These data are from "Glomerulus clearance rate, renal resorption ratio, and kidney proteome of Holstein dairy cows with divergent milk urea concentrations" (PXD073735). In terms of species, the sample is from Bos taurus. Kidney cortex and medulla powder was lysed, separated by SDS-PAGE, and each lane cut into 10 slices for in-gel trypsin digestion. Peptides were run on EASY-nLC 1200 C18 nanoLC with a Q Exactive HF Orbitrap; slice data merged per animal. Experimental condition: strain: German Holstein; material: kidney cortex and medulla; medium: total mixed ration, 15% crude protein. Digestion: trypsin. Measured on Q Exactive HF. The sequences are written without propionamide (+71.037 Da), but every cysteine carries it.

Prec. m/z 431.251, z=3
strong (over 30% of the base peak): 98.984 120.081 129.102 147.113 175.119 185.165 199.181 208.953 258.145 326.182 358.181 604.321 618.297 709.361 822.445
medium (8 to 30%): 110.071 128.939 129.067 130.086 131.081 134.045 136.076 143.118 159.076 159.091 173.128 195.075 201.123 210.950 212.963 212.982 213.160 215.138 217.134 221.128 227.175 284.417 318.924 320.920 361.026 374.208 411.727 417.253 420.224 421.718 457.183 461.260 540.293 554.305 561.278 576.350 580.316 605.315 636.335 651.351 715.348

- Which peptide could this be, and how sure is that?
  1) LVSAVIEYGGKR: 0.99

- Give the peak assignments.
  136.08 -> imm. Y, 175.12 -> y1, 185.17 -> a2, 213.16 -> b2, 258.15 -> internal VSA, 411.73 -> y7^2, 417.25 -> y4, 461.26 -> y8^2, 540.29 -> y10^2, 580.32 -> y5, 709.36 -> y6, 822.45 -> y7

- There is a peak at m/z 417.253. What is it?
  Peak at m/z 417.253, assigned y4: the last 4 residues (GGKR), charge 1+.